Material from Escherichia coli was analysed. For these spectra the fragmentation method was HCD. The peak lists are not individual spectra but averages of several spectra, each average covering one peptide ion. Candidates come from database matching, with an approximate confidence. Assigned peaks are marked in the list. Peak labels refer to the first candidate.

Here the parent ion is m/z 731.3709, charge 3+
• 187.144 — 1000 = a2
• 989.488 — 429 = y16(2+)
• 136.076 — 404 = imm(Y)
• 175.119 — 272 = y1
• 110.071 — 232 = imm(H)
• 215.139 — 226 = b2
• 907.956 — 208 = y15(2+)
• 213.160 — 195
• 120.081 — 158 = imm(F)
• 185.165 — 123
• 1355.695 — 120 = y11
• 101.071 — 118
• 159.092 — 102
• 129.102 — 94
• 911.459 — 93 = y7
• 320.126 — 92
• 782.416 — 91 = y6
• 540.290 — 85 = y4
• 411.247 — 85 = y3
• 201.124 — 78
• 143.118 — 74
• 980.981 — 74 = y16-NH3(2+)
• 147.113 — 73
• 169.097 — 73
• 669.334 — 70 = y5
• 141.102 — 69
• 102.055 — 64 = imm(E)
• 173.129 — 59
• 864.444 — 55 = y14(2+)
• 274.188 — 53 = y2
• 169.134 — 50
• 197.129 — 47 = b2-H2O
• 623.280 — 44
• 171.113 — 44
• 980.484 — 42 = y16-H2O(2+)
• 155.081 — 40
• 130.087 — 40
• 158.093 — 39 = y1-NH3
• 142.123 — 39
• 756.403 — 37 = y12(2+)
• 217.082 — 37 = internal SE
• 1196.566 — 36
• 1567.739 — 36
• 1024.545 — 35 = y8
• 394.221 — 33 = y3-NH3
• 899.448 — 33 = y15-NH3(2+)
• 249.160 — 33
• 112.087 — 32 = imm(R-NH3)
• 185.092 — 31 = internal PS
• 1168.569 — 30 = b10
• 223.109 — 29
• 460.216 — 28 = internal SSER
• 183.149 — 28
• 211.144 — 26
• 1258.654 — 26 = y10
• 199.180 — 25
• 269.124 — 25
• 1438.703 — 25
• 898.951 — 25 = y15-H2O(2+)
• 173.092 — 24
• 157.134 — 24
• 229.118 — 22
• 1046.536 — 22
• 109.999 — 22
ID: TLYSSERPSFIELEEHVR, secure
PTMs: none
Intensity explained: 70%
Protein: Motility protein A (motA, P09348)
Protein positions: 264-281
Protein's organism: Escherichia coli